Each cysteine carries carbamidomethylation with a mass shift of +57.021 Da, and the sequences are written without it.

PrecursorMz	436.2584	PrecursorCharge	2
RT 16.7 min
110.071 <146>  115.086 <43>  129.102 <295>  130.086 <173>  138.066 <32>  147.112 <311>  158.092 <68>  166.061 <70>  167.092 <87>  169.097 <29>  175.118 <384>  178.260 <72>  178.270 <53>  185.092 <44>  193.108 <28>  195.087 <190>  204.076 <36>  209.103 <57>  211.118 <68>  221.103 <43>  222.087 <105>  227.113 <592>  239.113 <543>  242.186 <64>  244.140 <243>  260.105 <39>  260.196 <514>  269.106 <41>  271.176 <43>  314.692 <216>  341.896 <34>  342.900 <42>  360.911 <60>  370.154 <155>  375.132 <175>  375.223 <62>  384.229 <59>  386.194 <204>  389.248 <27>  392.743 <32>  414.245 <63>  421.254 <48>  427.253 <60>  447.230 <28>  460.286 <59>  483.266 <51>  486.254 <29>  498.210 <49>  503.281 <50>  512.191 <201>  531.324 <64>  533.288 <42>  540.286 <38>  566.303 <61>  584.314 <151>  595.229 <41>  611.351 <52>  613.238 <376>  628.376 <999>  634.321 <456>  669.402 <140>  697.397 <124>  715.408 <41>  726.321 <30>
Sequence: SRPAATLR
Confidence: 99%
Alternatives: nothing close
Mods: none
Precursor error: -1.5 ppm
Matched intensity: 39%
Backbone bonds with an ion: 7 of 7
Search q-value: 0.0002
Fragment ions:
y6	628.376
b2-NH3	227.113
y1	175.118
b2	244.140
y6++	314.692
b6	584.314
a7	669.402
b7	697.397
y1-NH3	158.092
y5	531.324
b6-H2O	566.303
precursor-H2O++	427.253
y4	460.286
y7-NH3++	384.229
y6-NH3	611.351
b5	483.266
y2-NH3	271.176
y7++	392.743
y3	389.248
Likely interfering peptide: THMQDLK (2+), giving y1 147.112, b2 239.113, y2 260.196, b3 370.154, y3 375.223, b4 498.210, y4 503.281, b5 613.238, y5 634.321, b6 726.321

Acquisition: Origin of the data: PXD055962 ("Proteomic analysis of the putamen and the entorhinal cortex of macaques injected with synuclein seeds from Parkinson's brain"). Sample conditions: organism: Papio (baboon). The sample was digested using trypsin. Which instrument and fragmentation? Orbitrap Fusion Lumos and HCD.